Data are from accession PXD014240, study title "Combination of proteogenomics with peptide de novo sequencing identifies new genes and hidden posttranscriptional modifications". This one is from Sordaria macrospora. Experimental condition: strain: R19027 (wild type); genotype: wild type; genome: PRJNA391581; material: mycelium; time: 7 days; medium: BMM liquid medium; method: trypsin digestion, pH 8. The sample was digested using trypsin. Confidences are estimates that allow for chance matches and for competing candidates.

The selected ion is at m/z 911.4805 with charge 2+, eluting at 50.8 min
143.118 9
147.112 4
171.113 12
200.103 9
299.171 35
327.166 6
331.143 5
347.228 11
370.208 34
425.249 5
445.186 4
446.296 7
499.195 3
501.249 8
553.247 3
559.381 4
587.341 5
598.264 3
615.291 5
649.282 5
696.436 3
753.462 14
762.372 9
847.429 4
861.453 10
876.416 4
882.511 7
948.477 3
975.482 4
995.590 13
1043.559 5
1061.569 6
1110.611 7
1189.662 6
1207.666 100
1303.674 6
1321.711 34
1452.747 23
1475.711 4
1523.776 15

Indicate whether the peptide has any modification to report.
Nope.

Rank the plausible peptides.
AVQAMNPDLEGHIVSLK
Chance of being right: 99%
Also possible: -

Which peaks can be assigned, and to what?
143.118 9 a2
147.112 4 y1
171.113 12 b2
200.103 9 internal QA
299.171 35 b3
327.166 6 ?
331.143 5 internal QAM
347.228 11 y3
370.208 34 b4
425.249 5 ?
445.186 4 internal QAMN
446.296 7 y4
499.195 3 ?
501.249 8 b5
553.247 3 ?
559.381 4 y5
587.341 5 ?
598.264 3 b6-NH3
615.291 5 b6
649.282 5 ?
696.436 3 y6
753.462 14 y7
762.372 9 ?
847.429 4 ?
861.453 10 ?
876.416 4 ?
882.511 7 y8
948.477 3 ?
975.482 4 ?
995.590 13 y9
1043.559 5 ?
1061.569 6 ?
1110.611 7 y10
1189.662 6 y11-H2O
1207.666 100 y11
1303.674 6 ?
1321.711 34 y12
1452.747 23 y13
1475.711 4 ?
1523.776 15 y14